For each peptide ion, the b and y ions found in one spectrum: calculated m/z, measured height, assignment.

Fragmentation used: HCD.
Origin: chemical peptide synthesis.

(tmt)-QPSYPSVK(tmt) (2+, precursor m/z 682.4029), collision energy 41
> ion 659.429: 100 (y4)
> ion 358.229: 86 (b1)
> ion 1006.577: 50 (y7)
> ion 376.276: 39 (y1)
> ion 822.492: 19 (y5)
> ion 705.377: 17 (b4)
> ion 542.314: 16 (b3)
> ion 475.344: 15 (y2)
> ion 562.376: 11 (y3)
> ion 909.524: 10 (y6)
> ion 889.462: 7 (b6)
> ion 455.282: 3 (b2)

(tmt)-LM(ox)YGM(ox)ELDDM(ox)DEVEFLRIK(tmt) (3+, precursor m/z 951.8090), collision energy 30
> ion 631.887: 100 (y8^2)
> ion 762.918: 46 (y10^2)
> ion 820.432: 46 (y11^2)
> ion 567.366: 33 (y7^2)
> ion 343.254: 32 (b1)
> ion 453.310: 30 (y5^2)
> ion 376.276: 29 (y1)
> ion 489.360: 17 (y2)
> ion 490.290: 17 (b2)
> ion 1329.590: 16 (b9)
> ion 1214.563: 15 (b8)
> ion 934.487: 13 (y13^2)
> ion 986.452: 11 (b6)
> ion 1034.656: 11 (y6)
> ion 689.401: 10 (y9^2)
> ion 877.945: 10 (y12^2)
> ion 653.353: 9 (b3)
> ion 999.009: 8 (y14^2)
> ion 1099.536: 8 (b7)
> ion 710.374: 7 (b4)
> ion 905.613: 7 (y5)
> ion 1133.724: 7 (y7)
> ion 517.832: 6 (y6^2)
> ion 1101.037: 6 (y16^2)
> ion 1256.086: 6 (y18^2)
> ion 645.461: 5 (y3)
> ion 857.410: 5 (b5)
> ion 1262.767: 5 (y8)
> ion 323.234: 4 (y3^2)
> ion 758.545: 4 (y4)
> ion 1377.794: 4 (y9)
> ion 1591.653: 4 (b11)
> ion 379.776: 2 (y4^2)

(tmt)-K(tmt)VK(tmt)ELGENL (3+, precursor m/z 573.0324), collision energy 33
> ion 736.476: 100 (b7^2)
> ion 246.145: 71 (y2)
> ion 586.902: 64 (b4^2)
> ion 793.498: 64 (b8^2)
> ion 522.381: 50 (b3^2)
> ion 294.218: 43 (b1^2)
> ion 643.444: 43 (b5^2)
> ion 132.102: 36 (y1)
> ion 343.752: 29 (b2^2)
> ion 671.955: 29 (b6^2)
> ion 545.293: 7 (y5)
> ion 1031.593: 7 (y7)
> ion 1130.662: 7 (y8)

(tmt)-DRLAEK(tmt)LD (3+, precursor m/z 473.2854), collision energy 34
> ion 345.197: 100 (b1)
> ion 251.153: 56 (b2^2)
> ion 537.329: 36 (y7^2)
> ion 604.387: 36 (y3)
> ion 407.735: 28 (b5^2)
> ion 459.279: 25 (y6^2)
> ion 247.129: 22 (y2)
> ion 733.429: 22 (y4)
> ion 804.466: 17 (y5)
> ion 814.462: 14 (b5)
> ion 134.045: 8 (y1)
> ion 307.695: 6 (b3^2)

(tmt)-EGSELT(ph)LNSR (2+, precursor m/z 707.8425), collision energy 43
> ion 175.119: 100 (y1)
> ion 632.309: 90 (b4)
> ion 359.213: 33 (b1)
> ion 503.266: 30 (b3)
> ion 262.151: 25 (y2)
> ion 745.393: 21 (b5)
> ion 416.234: 19 (b2)
> ion 376.194: 11 (y3)

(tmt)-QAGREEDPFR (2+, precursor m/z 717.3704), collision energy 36
> ion 419.240: 100 (y3)
> ion 1015.501: 83 (b7)
> ion 175.119: 24 (y1)
> ion 508.254: 15 (b7^2)
> ion 900.474: 6 (b6)
> ion 358.229: 4 (b1)
> ion 1259.622: 4 (b9)
> ion 429.266: 2 (b2)
> ion 534.267: 2 (y4)
> ion 322.187: 1 (y2)
> ion 486.287: 1 (b3)
> ion 642.388: 1 (b4)
> ion 771.431: 1 (b5)